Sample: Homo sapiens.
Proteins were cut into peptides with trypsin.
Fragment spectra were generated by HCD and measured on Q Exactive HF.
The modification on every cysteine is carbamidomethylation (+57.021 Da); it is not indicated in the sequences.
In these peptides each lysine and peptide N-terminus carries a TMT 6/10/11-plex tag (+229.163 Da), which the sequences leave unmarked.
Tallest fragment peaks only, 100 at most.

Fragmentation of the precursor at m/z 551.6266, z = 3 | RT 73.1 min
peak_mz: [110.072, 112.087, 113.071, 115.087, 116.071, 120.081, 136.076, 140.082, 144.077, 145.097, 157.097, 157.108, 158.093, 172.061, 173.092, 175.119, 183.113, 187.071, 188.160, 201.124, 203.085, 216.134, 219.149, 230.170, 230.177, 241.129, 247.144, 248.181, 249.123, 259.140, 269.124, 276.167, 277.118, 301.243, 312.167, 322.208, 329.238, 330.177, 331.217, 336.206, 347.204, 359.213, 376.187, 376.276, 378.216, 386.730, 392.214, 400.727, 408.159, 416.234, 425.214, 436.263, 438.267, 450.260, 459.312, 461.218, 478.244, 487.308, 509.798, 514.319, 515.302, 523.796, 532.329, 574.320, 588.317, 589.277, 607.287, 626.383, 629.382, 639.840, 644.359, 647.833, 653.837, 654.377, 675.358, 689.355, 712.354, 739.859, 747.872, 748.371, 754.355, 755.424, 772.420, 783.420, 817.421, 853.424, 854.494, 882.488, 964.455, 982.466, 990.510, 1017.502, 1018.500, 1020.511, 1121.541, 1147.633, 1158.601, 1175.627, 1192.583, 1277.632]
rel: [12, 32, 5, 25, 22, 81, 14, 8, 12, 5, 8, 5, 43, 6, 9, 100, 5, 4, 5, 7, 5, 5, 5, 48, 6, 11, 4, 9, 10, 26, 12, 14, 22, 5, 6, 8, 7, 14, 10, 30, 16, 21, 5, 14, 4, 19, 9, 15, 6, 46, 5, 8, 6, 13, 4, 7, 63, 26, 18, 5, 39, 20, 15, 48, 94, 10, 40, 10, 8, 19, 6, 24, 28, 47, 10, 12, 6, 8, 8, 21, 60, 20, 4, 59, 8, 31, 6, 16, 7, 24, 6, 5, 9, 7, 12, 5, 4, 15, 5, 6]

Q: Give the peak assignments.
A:
y1 +R 175.119
y2 +T 276.167
y3 +A 347.204
y4 +M 478.244
y5 +E 607.287
y6 +F 754.355
y7 +V 853.424
y8 +E 982.466
y11 2+ +GVR 647.833
b1 +E 359.213
b2 +G 416.234
b3 +V 515.302
b4 2+ +R 336.206
b5 2+ +E 400.727
b6 2+ +V 450.260
b7 2+ +F 523.796
b8 +E 1175.627
b8 2+ 588.317
b9 2+ +M 653.837
b10 2+ +A 689.355
y1-H2O 157.108
y1-NH3 158.093
y2-NH3 259.140
y3-NH3 330.177
y4-NH3 461.218
y5-H2O 589.277
y8-H2O 964.455
y9-NH3 1121.541
y11-NH3 1277.632
b4-NH3 654.377
b5-NH3 783.420
b5-NH3 2+ 392.214
b6-NH3 882.488
b8-NH3 1158.601
a1 331.217
a3 487.308
a8 1147.633
AT-CO internal 145.097
GV internal 157.097
AT internal 173.092
MA internal 203.085
VF-CO internal 219.149
VF internal 247.144
FE-CO internal 249.123
FE internal 277.118
EVF internal 376.187
FEM internal 408.159
imm(R-NH3) 112.087
imm(F) 120.081
cleaved tag 230.170

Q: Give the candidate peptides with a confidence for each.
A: EGVREVFEMATR (very high)

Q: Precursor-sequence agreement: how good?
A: Against the calculated m/z of 551.6258, the error is +1.5 ppm.

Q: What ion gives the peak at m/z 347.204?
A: The peak at m/z 347.204 is assigned to y3, which represents the last 3 residues (ATR), charge 1+.

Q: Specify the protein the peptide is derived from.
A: Rho-related GTP-binding protein RhoC (RHOC, P08134), residues 165 to 176.